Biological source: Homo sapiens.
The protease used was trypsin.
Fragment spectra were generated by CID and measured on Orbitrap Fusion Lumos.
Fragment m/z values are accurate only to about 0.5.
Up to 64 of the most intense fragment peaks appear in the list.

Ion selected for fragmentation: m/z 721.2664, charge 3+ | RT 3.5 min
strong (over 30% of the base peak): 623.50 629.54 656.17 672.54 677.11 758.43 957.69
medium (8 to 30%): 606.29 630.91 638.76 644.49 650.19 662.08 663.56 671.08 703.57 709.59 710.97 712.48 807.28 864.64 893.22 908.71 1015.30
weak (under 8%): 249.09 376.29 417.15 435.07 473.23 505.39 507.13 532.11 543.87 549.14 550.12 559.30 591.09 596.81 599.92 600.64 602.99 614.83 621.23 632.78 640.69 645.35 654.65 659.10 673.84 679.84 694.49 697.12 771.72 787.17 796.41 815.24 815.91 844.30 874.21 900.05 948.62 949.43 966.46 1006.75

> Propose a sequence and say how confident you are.
* [TMT6plex]-EAEEGEDDRDS[Phospho]ANGEDD (0.99)

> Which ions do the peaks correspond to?
249.09 → y(2)
417.15 → y(4)-H2O
435.07 → y(4)
532.11 → y(5)-NH3
549.14 → y(5)
559.30 → b(3)
630.91 → b(9)++
709.59 → y(12)++
758.43 → b(12)-H3PO4++
771.72 → b(11)++
787.17 → y(7)
807.28 → b(12)++
815.24 → b(13)-H3PO4++
864.64 → b(13)++
893.22 → b(14)++ or y(16)-H2O++
908.71 → b(15)-H3PO4++
957.69 → b(15)++
1015.30 → b(16)++

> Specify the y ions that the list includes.
y2, y4, y5, y7 and y12.